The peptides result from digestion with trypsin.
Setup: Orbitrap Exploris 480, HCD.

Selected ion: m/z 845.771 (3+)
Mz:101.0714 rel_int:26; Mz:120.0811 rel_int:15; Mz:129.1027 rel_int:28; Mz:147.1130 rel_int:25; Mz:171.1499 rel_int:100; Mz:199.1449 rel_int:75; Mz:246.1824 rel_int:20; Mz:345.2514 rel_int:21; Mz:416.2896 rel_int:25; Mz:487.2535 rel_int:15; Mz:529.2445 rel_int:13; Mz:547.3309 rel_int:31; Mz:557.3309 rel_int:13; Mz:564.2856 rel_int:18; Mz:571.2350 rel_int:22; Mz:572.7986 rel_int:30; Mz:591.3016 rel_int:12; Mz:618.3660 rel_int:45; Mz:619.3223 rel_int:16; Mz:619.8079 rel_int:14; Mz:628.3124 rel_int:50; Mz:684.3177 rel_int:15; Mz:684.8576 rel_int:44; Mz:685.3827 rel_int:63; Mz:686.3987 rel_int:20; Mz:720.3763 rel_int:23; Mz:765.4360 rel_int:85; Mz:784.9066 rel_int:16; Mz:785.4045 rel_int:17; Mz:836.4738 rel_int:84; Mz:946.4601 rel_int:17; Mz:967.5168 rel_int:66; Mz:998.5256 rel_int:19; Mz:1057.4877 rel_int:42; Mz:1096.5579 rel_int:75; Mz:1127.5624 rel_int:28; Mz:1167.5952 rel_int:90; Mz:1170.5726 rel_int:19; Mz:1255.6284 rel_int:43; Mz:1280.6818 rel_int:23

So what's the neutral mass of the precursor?
2534.291 Da, the result of (m/z minus 1.00728) times 3.

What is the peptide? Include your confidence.
VVTEKQPSEEQLAEMAFAMAVVK (0.99)

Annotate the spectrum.
101.0714 [imm Q], 120.0811 [imm F], 129.1027 [y1-H2O], 147.1130 [y1], 171.1499 [a2], 199.1449 [b2], 246.1824 [y2], 345.2514 [y3], 416.2896 [y4], 487.2535 [int(TEKQ)], 547.3309 [y5], 557.3309 [b5], 564.2856 [b10^2], 571.2350 [int(PSEEQ)], 618.3660 [y6], 619.8079 [b11-NH3^2], 628.3124 [b11^2], 684.8576 [b12^2], 720.3763 [b13^2], 765.4360 [y7], 836.4738 [y8], 967.5168 [y9], 998.5256 [b9], 1096.5579 [y10], 1127.5624 [b10], 1167.5952 [y11], 1255.6284 [b11], 1280.6818 [y12]

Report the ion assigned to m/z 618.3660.
The peak at m/z 618.3660 belongs to y6, i.e. the last 6 residues (AMAVVK), charge 1+.

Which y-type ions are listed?
y1, y2, y3, y4, y5, y6, y7, y8, y9, y10, y11 and y12.

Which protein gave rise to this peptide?
Bifunctional purine biosynthesis protein PurH (purH, A0A1M6IV41, Desulfofundulus thermosubterraneus), residues 387 to 409.